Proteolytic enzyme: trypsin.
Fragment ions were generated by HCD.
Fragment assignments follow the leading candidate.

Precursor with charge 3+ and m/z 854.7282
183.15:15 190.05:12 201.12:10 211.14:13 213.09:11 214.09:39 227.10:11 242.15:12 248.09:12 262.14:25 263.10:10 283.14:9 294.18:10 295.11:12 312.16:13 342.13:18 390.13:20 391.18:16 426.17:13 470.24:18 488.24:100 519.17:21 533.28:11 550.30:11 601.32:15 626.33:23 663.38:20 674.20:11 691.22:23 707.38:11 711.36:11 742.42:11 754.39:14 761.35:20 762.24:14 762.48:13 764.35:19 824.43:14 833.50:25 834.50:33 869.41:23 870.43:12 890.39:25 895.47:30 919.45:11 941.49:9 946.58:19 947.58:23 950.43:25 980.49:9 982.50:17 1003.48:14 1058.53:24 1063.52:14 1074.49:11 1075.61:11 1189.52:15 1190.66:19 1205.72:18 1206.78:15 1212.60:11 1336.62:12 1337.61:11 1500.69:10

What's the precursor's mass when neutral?
Taking the proton mass 1.00728 off the m/z and then multiplying by 3 gives 2561.163 Da.

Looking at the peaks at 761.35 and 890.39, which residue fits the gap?
The interval measures 129.04 and matches glutamate (E), residue mass 129.04.

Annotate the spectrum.
- 262.14: y2 +DK
- 391.18: y3 +E
- 488.24: y4 +P
- 601.32: y5 +L
- 761.35: y6 +C(+57.02)
- 890.39: y7 +E
- 1003.48: y8 +L
- 1189.52: y10 +DA
- 1336.62: y11 +F
- 295.11: b2 +FM(+15.99)
- 764.35: b6
- 950.43: b7 +W
- 1063.52: b8 +L
- 342.13: int PED
- 426.17: int YFD
- 470.24: int PIMQ

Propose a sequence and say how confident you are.
FM(+15.99)PIMQWLYFDALEC(+57.02)LPEDK
ID confidence: 90%
Close rivals: FMPIM(+15.99)QWLYFDALEC(+57.02)LPEDK 5%
Localization is not certain.

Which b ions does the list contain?
b2, b6, b7 and b8.

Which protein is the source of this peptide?
Ubiquitin-like modifier-activating enzyme 1 (UBA1, P22314), residues 417 to 436.

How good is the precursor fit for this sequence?
m/z calculated: 854.7300. Resulting error: -2.1 ppm.